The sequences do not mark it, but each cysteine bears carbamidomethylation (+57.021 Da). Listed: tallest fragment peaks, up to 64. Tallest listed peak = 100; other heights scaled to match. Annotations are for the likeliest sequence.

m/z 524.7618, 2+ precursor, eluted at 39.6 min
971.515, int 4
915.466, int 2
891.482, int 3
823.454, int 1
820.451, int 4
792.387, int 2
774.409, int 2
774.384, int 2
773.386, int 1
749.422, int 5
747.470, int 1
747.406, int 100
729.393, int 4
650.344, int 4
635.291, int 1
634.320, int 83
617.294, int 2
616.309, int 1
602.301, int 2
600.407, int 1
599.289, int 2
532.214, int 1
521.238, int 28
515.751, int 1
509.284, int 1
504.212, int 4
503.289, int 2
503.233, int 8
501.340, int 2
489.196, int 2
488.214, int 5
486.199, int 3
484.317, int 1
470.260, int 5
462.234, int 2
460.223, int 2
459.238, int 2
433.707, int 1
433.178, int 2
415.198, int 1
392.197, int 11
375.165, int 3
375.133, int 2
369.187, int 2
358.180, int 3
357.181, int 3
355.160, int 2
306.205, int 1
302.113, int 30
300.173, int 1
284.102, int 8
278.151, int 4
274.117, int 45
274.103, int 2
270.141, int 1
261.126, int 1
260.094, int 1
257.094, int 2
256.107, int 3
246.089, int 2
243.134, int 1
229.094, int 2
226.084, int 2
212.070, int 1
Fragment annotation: internal IE at 243.134 | internal NM at 246.089 | y4^2 at 261.126 | a2 at 274.117 | y2 at 278.151 | b2-H2O at 284.102 | internal WI at 300.173 | b2 at 302.113 | internal ENM at 375.133 | y3-NH3 at 375.165 | y3 at 392.197 | b3 at 415.198 | internal IIEN at 470.260 | internal IENM at 488.214 | y4-H2O at 503.233 | y4-NH3 at 504.212 | precursor-H2O^2 at 515.751 | y4 at 521.238 | y5-H2O at 616.309 | y5-NH3 at 617.294 | y5 at 634.320 | y6-H2O at 729.393 | y6 at 747.406 | y7-H2O at 915.466
Matches:
* DWIIENMK 0.99
Modified residues: none | Monoisotopic mass: 1047.5059 Da | Mass error: +3.0 ppm | Explained intensity: 81% | Bond coverage: 5 of 7 | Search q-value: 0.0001 | Source protein: NADH-quinone oxidoreductase subunit F (nuoF, A0A0H3C9B9) | Residues the ladder does not order: D1-W2, M7-K8

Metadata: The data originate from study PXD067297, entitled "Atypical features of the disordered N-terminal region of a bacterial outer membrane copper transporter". Species sampled: Caulobacter vibrioides NA1000. For digestion, trypsin was used. Tandem mass spectra were obtained on timsTOF Pro.